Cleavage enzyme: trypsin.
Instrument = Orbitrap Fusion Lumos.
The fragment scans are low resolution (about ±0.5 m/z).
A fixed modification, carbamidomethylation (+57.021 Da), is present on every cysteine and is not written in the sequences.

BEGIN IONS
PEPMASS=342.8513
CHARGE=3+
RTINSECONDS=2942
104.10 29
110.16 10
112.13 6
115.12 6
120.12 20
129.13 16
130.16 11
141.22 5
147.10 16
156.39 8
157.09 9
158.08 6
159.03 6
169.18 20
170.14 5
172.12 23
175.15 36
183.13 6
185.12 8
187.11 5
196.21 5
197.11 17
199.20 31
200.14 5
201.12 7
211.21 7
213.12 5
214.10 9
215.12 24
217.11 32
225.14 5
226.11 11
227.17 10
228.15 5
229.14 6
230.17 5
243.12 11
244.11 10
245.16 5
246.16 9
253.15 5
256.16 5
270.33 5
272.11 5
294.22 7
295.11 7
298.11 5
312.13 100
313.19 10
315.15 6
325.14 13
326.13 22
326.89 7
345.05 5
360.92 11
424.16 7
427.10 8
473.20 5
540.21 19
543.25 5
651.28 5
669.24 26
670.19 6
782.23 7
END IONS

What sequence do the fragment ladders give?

With m/z 342.8513 and charge 3+, the precursor has a neutral mass of 1025.532 Da.

y ions, from the C-terminus, starting at water plus a proton (19.018):
y1 175.15: +156.13 = R
y2 312.13: +136.98 = H
y3 427.10: +114.97 = D
y4 540.21: +113.11 = L/I
y5 669.24: +129.03 = E
y6 782.23: +112.99 = L/I
Remaining mass between the last y ion and MH+: 244.31 = possibly D + E, or F + P, or L/I + M, or M(+15.99) + P

That gives <gap 244.31>LELDHR; these steps do not settle the rest. I and L are not distinguished.

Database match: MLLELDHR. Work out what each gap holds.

The gap of 244.31 is ML, calculated 244.125.
Calculated mass 1025.533 Da; observed 1025.532 Da.

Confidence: 99%
Marked peaks: 175.15 [y1], 312.13 [y2], 427.10 [y3], 214.10 [y3(2+)], 540.21 [y4], 669.24 [y5], 782.23 [y6], 326.13 [y5-H2O(2+)], 217.11 [a2], 157.09 [y1-H2O or y2(2+)], 104.10 [imm. M], 110.16 [imm. H], 670.19 [y5 M+1]